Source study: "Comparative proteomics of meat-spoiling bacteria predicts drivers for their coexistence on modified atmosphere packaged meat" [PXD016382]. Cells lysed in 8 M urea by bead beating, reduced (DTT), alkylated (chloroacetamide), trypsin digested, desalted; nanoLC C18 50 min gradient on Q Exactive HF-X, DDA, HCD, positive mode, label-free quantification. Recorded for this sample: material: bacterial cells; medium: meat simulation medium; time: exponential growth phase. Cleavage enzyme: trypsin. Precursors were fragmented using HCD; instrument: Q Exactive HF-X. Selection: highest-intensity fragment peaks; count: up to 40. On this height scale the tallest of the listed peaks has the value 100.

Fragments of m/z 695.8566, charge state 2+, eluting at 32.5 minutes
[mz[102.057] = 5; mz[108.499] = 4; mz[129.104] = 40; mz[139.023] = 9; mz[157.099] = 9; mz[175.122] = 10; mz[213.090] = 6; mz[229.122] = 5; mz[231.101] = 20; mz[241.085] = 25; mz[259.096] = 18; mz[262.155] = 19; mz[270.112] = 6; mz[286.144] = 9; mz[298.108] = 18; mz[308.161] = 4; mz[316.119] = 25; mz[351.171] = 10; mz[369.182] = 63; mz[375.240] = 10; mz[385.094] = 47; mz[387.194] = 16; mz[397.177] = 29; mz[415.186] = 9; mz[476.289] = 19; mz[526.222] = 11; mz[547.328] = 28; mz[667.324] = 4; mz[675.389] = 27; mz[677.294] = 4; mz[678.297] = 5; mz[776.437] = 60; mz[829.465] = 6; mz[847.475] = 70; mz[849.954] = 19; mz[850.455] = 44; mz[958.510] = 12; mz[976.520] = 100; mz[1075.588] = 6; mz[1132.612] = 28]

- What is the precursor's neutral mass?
  1389.699 Da [(m/z − 1.00728) × 2].

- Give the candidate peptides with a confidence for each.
  * EEGVEATQATISR - 0.99

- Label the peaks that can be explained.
  102.057,a1
129.104,internal GV-CO
157.099,internal GV
175.122,y1
229.122,internal VE
231.101,a2
241.085,b2-H2O
259.096,b2
262.155,y2
286.144,internal EGV
298.108,b3-H2O
316.119,b3
375.240,y3
387.194,a4
397.177,b4-H2O
415.186,b4
476.289,y4
526.222,b5-H2O
547.328,y5
675.389,y6
776.437,y7
829.465,y8-H2O
847.475,y8
958.510,y9-H2O
976.520,y9
1075.588,y10
1132.612,y11

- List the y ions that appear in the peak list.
  y1, y2, y3, y4, y5, y6, y7, y8, y9, y10 and y11.